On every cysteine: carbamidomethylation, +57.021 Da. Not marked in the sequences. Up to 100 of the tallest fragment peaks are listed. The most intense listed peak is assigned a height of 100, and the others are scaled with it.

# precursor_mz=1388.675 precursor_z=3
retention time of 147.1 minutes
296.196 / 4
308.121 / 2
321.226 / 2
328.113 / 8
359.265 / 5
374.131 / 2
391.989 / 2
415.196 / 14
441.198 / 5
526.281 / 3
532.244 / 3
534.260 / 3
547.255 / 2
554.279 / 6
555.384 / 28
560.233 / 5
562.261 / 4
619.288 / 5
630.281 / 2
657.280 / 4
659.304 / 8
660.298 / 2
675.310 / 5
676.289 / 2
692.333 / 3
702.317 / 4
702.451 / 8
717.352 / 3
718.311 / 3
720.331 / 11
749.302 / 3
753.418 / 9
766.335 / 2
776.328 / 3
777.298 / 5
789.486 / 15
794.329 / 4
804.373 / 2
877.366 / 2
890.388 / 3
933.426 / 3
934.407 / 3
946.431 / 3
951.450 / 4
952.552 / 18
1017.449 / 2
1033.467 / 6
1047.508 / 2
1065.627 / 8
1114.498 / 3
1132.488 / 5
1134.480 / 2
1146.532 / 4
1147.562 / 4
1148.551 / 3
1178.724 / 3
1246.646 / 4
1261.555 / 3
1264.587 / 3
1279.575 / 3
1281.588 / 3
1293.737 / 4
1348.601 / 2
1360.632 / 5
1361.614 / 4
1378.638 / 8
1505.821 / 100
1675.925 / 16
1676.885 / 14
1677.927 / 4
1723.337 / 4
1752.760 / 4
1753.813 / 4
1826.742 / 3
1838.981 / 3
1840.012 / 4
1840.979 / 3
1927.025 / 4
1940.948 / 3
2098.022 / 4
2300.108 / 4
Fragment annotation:
- y3 +VIK, 359.27
- y5 +PV, 555.38
- y6 +F, 702.45
- y7 +S, 789.49
- y8 +Y, 952.55
- y9 +L, 1065.63
- y10 +L, 1178.72
- y11 +D, 1293.74
- y13 +PD, 1505.82
- y13^2+, 753.42
- y15 +GI, 1675.93
- y16 +Y, 1838.98
- b3 +DIW, 415.20
- b4 +F, 562.26
- b5 +G, 619.29
- b6 +T, 720.33
- b8 +PE, 946.43
- b10 +GE, 1132.49
- b11 +F, 1279.58
- b12 +V, 1378.64
- b16, 1752.76
- b6-H2O, 702.32
- b10-H2O, 1114.50
- b11-H2O, 1261.56
- b12-H2O, 1360.63
- a6, 692.33
- PVV internal, 296.20
- SYG internal, 308.12
- PDD internal, 328.11
- SDGN internal, 374.13
- IPDD internal, 441.20
- PDDLL internal, 554.28
- PEGEF internal, 560.23
- PEGEFV internal, 659.30
Peptide call: DIWFGTPEGEFVSMGVISDGNSYGIPDDLLYSFPVVIK (near certain, 99%)
Modified residues: none
Theoretical neutral mass: 4163.0126 Da
Source protein: Malate dehydrogenase (Mdh1, G3HDQ2)
Position in protein: 256-293
Species: Cricetulus griseus
Measured neutral mass: 4163.003 Da

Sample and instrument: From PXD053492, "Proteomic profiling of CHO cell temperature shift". Source species: Cricetulus griseus. Experimental condition: strain: CHO-K1 (monoclonal antibody producing); material: cells; medium: SFM-II; treatment: 37 °C (no shift). Digestion was done with trypsin. Fragmentation by HCD; spectra measured on Orbitrap Eclipse.